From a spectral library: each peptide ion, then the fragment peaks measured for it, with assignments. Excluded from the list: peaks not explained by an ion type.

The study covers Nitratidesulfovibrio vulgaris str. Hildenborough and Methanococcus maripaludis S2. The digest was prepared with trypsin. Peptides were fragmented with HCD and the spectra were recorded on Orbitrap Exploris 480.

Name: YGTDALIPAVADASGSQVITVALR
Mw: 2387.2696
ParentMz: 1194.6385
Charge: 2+
mz_array: [136.076, 169.098, 175.119, 268.166, 288.119, 288.204, 298.214, 300.156, 322.142, 339.204, 345.141, 359.242, 401.203, 419.154, 437.167, 454.231, 458.309, 480.211, 490.194, 508.206, 559.359, 593.295, 603.279, 621.290, 672.444, 706.379, 716.363, 734.375, 827.964, 884.516, 899.576, 902.468, 1001.530, 1043.629, 1130.658, 1201.701, 1316.717, 1387.759, 1486.831, 1557.863, 1637.904, 1654.926, 1768.027]
intensity_array: [55, 28, 43, 27, 18, 17, 32, 105, 23, 15, 56, 52, 31, 38, 117, 23, 21, 38, 72, 100, 52, 152, 222, 400, 24, 133, 167, 204, 79, 32, 16, 18, 21, 54, 80, 116, 80, 190, 56, 31, 25, 999, 64]
ann: ["imm(Y)", "internal PA", "y1+", "internal PAV", "internal TDA", "y2+", "internal ALI", "internal DAL", "b3+", "internal PAVA", "internal GTDA", "y3+", "internal TDAL", "b4-H2O+", "b4+", "internal PAVAD", "y4+", "a5+", "b5-H2O+", "b5+", "y5+", "a6+", "b6-H2O+", "b6+", "y6+", "a7+", "b7-H2O+", "b7+", "y17++", "y18++", "y8+", "b9+", "b10+", "y10+", "y11+", "y12+", "y13+", "y14+", "y15+", "y16+", "y17-NH3+", "y17+", "y18+"]
Probability: 0.90

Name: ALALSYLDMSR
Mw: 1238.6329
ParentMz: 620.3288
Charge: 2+
mz_array: [136.076, 157.134, 173.129, 175.119, 185.129, 201.124, 223.108, 245.126, 251.105, 254.150, 256.167, 262.153, 272.161, 298.214, 341.257, 369.252, 376.166, 393.193, 438.270, 456.283, 483.741, 508.221, 519.257, 784.369, 853.391, 871.402, 966.473, 984.486, 1037.513, 1038.493, 1055.524]
intensity_array: [59, 539, 28, 63, 579, 35, 25, 16, 20, 27, 471, 28, 40, 13, 38, 28, 12, 164, 10, 18, 13, 160, 12, 362, 38, 999, 22, 396, 29, 16, 551]
ann: ["imm(Y)", "a2+", "internal LS-CO", "y1+", "b2+", "internal LS", "internal SY-CO", "y2-NH3+", "internal SY", "internal ALS-H2O", "b3+", "y2+", "internal ALS", "internal LAL", "a4+", "b4+", "y3-NH3+", "y3+", "b5-H2O+", "b5+", "y8-H2O++", "y4+", "y9-H2O++", "y6+", "y7-H2O+", "y7+", "y8-H2O+", "y8+", "y9-H2O+", "y9-NH3+", "y9+"]
Probability: 0.99

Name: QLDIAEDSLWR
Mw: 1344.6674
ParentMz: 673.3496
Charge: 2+
mz_array: [101.071, 157.134, 159.093, 175.120, 185.130, 201.125, 214.156, 224.140, 225.124, 229.120, 242.151, 300.159, 339.168, 340.151, 344.173, 357.178, 361.199, 442.268, 452.253, 453.237, 470.264, 474.283, 523.292, 524.276, 561.317, 652.336, 664.339, 676.345, 767.364, 787.370, 805.387, 858.408, 876.425, 989.510, 1104.537, 1217.621]
intensity_array: [60, 14, 22, 97, 19, 92, 280, 88, 99, 21, 107, 17, 167, 132, 37, 127, 66, 18, 43, 115, 21, 26, 27, 39, 248, 15, 611, 240, 40, 33, 456, 36, 999, 238, 679, 80]
ann: ["a1+", "internal IA-CO", "imm(W)", "y1+", "internal IA", "internal SL", "a2+", "b2-H2O+", "b2-NH3+", "internal LD", "b2+", "internal DIA", "b3-H2O+", "b3-NH3+", "y2-NH3+", "b3+", "y2+", "a4+", "b4-H2O+", "b4-NH3+", "b4+", "y3+", "b5-H2O+", "b5-NH3+", "y4+", "b6-H2O+", "prec-H2O++", "y5+", "b7-H2O+", "y6-H2O+", "y6+", "y7-H2O+", "y7+", "y8+", "y9+", "y10+"]
Probability: 0.90